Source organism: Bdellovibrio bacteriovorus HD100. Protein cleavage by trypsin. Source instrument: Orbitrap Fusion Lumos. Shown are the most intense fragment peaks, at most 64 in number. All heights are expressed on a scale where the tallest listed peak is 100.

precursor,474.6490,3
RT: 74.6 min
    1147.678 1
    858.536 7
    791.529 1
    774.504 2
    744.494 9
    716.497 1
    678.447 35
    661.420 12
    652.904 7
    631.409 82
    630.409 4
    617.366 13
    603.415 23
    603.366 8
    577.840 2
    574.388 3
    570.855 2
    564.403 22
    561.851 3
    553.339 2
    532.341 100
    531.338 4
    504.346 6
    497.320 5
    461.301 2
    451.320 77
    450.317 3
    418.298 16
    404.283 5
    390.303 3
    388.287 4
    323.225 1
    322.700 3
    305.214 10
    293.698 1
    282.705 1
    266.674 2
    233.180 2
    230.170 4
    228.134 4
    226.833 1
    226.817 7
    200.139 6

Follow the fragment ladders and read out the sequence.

For precursor m/z 474.6490 and charge 3+: neutral mass 1420.925 Da.

Reading the y ions from the C-terminus, with water plus a proton (19.018) as the start:
y1 451.320: +432.302 = K(+304.21)
y2 564.403: +113.083 = L/I
y3 678.447: +114.044 = N
y4 791.529: +113.082 = L/I
From the end of the y ladder to the whole peptide (MH+): 630.40 = an unresolved gap

b-ion ladder, read starting at the N-terminus, from a single proton (1.007):
b1 418.298: +417.291 = L/I with the terminal +304.21
b2 532.341: +114.043 = N
b3 631.409: +99.068 = V
b4 744.494: +113.085 = L/I
b5 858.536: +114.042 = N
From the last b ion to the whole peptide (MH+ - H2O): 545.39 = possibly K(+304.21) + L/I (order not shown)

We match the spectrum to (+304.21)-LNVINIK(+304.21), calculated mass 1420.926 Da. Telling L from I takes more than these masses.

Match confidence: 0.99
Marked peaks: 200.139 internal IN-CO | 228.134 internal IN | 282.705 y2++ | 305.214 intact tag | 390.303 a1 | 418.298 b1 | 451.320 y1 | 504.346 a2 | 532.341 b2 | 564.403 y2 | 603.415 a3 | 631.409 b3 | 661.420 y3-NH3 | 678.447 y3 | 716.497 a4 | 744.494 b4 | 774.504 y4-NH3 | 791.529 y4 | 858.536 b5